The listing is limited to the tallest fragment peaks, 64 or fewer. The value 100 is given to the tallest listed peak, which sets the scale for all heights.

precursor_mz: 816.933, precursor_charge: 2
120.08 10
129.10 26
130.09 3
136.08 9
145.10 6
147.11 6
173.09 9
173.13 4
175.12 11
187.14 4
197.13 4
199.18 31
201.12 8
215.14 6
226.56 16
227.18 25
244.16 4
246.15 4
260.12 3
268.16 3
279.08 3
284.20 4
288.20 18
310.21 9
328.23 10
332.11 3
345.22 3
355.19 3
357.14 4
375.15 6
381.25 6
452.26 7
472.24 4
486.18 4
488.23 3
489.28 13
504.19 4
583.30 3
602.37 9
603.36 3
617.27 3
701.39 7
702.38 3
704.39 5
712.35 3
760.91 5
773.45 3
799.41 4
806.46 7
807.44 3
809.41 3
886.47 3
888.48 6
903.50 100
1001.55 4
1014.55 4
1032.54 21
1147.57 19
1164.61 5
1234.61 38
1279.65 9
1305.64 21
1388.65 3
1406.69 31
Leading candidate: ILTASDEPGFIGSVAR
Probability correct: 99%
Other contenders: nothing close
PTMs: none
Share of listed intensity explained: 69%
Source protein: 3-oxoacyl-(Acyl-carrier-protein) synthase III (Ferpe_0636, H9UB72)
Residues: 168-183
Protein's organism: Fervidobacterium pennivorans
Termini: one end was not made by the enzyme
Residues the ladder does not order: G9-F10, G12-V14
Labelled peaks: {"175.12": "y_1", "246.15": "y_2", "489.28": "y_5", "602.37": "y_6", "806.46": "y_8", "903.50": "y_9", "452.26": "y_9++", "1032.54": "y_10", "1147.57": "y_11", "1234.61": "y_12", "1305.64": "y_13", "1406.69": "y_14", "227.18": "b_2", "328.23": "b_3", "886.47": "y_9-NH3", "1014.55": "y_10-H2O", "310.21": "b_3-H2O", "381.25": "b_4-H2O", "583.30": "b_6-H2O", "712.35": "b_7-H2O", "809.41": "b_8-H2O", "199.18": "a_2", "145.10": "int. TA-CO", "173.09": "int. TA", "187.14": "int. LT-CO", "197.13": "int. LT-H2O", "215.14": "int. LT", "260.12": "int. TAS", "332.11": "int. SDE", "120.08": "imm. F"}

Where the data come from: Species of origin: Fervidobacterium pennivorans DSM 9078. Peptides were produced with trypsin as the protease. Source instrument: Orbitrap Exploris 480.